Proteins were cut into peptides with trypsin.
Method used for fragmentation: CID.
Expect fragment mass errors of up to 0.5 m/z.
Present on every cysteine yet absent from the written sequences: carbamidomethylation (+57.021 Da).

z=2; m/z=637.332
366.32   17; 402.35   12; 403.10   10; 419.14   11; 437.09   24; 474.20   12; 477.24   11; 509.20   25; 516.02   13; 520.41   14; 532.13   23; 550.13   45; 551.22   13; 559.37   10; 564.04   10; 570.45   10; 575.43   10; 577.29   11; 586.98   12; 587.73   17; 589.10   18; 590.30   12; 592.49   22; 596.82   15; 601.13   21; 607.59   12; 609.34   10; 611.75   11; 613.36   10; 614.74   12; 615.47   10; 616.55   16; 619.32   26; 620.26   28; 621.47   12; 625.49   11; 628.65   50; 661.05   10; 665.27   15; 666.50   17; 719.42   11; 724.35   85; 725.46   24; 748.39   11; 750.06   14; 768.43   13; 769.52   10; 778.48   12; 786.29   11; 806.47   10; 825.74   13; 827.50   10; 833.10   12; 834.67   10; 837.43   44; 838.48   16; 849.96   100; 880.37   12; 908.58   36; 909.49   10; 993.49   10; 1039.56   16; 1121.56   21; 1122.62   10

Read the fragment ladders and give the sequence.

Taking the precursor at m/z 637.332 with its charge of 2+, we get a neutral mass of 1272.649 Da.

From a start of water plus a proton (19.018), the y ions read from the C-terminal end:
y? 509.20: +490.18 = residues not identified by this step
y? 724.35: +215.15 = tentatively K/Q + S, or N + T, order unknown
y? 837.43: +113.08 = L/I
y? 908.58: +71.15 = A
y? 1039.56: +130.98 = M
Whole peptide (MH+) minus the last y ion: 234.10 = tentatively A + Y, or F + S, or H + P, or M(+15.99) + S, order unknown

Beginning at a proton (1.007), read the b ions from the N-terminus:
b? 437.09: +436.08 = residues not identified by this step
b? 550.13: +113.04 = L/I
b? 880.37: +330.24 = residues not identified by this step
b? 993.49: +113.12 = L/I
b? 1121.56: +128.07 = K/Q
From the end of the b ladder to the whole peptide (MH+, less water): 134.09 = residues not identified by this step

From b 880.37, y 509.20 and the neutral mass: 114.91 = D

Reading, N- to C-terminus: <gap 234.10>MAL<gap 215.15>DL(K/Q)<gap 134.09> (unresolved stretches are given as masses). L stands for leucine or isoleucine, which have the same mass.

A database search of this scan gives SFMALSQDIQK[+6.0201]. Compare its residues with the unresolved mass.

234.10 = SF (calculated 234.100)
215.15 = SQ (calculated 215.091)
134.09 = K[+6.0201] (calculated 134.115)
Its calculated mass is 1272.648 Da, and the precursor gives 1272.649.

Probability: 99%
Marked peaks:
- 419.14: b4-18
- 437.09: b4
- 509.20: y4
- 520.41: y9^2+
- 532.13: b5-18
- 550.13: b5
- 551.22: b5 iso1
- 619.32: b6-18 or y5-18
- 628.65: p-18^2+
- 724.35: y6
- 725.46: y6 iso1
- 748.39: b7-17
- 837.43: y7
- 838.48: y7 iso1
- 880.37: b8
- 908.58: y8
- 909.49: y8 iso1
- 993.49: b9
- 1039.56: y9
- 1121.56: b10
- 1122.62: b10 iso1